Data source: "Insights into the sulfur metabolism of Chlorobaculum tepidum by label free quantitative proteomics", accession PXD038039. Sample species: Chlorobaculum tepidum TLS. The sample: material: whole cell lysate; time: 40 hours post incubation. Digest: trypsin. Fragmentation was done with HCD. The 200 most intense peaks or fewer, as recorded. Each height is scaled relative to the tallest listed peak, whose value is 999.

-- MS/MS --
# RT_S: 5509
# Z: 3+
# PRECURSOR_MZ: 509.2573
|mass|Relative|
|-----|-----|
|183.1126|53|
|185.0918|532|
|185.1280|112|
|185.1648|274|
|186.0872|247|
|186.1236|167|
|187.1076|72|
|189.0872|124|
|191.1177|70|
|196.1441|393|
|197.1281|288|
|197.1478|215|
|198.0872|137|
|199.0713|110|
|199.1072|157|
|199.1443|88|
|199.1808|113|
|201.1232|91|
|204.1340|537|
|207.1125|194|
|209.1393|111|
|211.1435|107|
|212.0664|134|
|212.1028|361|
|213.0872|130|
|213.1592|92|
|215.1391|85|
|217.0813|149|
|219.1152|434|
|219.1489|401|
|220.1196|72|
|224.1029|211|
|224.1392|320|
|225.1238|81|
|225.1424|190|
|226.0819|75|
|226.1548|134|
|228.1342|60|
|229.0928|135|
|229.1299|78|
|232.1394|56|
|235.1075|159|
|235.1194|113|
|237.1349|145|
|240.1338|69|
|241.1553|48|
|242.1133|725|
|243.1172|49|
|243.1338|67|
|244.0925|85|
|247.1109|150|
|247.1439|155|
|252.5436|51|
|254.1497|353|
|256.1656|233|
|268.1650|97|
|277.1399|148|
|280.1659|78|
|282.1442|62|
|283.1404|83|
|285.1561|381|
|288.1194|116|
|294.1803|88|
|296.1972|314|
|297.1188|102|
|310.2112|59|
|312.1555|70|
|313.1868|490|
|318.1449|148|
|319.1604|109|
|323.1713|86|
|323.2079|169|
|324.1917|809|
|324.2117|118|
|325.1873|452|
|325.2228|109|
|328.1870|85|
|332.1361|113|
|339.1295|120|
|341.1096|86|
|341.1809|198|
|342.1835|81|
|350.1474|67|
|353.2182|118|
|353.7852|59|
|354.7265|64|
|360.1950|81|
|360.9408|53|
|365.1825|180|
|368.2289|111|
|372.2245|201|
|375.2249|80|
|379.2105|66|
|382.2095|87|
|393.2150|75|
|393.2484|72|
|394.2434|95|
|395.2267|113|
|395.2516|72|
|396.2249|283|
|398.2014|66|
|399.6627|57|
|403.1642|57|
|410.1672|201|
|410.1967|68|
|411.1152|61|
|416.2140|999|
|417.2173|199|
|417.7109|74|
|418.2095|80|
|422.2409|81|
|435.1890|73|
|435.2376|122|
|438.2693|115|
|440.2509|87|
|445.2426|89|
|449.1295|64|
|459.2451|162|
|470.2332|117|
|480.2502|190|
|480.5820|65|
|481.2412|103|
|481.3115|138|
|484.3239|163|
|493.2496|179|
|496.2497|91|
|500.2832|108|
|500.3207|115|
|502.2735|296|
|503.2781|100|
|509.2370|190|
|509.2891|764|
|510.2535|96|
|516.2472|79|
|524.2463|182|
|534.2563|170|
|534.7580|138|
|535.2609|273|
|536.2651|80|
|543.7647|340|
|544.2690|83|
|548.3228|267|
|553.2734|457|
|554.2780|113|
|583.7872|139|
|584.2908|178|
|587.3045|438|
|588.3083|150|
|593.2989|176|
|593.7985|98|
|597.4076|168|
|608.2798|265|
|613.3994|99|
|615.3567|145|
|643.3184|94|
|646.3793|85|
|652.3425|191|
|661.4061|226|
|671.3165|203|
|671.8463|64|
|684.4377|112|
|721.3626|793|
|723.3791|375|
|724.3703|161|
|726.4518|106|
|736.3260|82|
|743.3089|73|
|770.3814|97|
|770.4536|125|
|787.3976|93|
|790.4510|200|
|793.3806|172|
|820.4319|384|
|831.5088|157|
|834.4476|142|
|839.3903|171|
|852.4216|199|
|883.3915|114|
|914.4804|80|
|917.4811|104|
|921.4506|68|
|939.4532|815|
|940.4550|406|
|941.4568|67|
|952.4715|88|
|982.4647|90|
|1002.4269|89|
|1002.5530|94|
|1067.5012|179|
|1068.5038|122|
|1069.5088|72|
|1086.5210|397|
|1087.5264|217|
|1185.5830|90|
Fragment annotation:
- y3, 375.22
- y5, 587.30
- y6, 724.37
- y7, 839.39
- y8, 952.47
- y9, 1067.50
- y9^2, 534.26
- y10^2, 583.79
- b2, 247.11
- b3, 360.20
- b8, 939.45
- b8^2, 470.23
- b2-CH4SO, 183.11
- b3-CH4SO, 296.20
- b8-H2O, 921.45
- a2, 219.12
- a2 M+1, 220.12
- y9^2 M+1, 534.76
- y10^2 M+1, 584.29
- y5 M+1, 588.31
- b8 M+1, 940.46
- b8 M+2, 941.46
- y9 M+1, 1068.50
- y9 M+2, 1069.51
Candidates, best first:
- M[Oxidation]VIVDIDHPDVEK, 0.90
Molecular formula: C66H108N16O23S; Backbone bonds with an ion: 8 of 12; Protein match: Vitamin B12-dependent ribonucleotide reductase (CT0578, Q8KEV4); Location: 239-251; Species: Chlorobaculum tepidum; Stretches of unproven order: M1-V2, P9-D10, V11-K13
Probably co-isolated: TPVLDNFGR, 2+, precursor 509.77. Ions: b2 199.11, y2 232.14, y3 379.21, y4 493.25, y5 608.28, y6 721.36, b7 787.40, y7 820.43, y8 917.48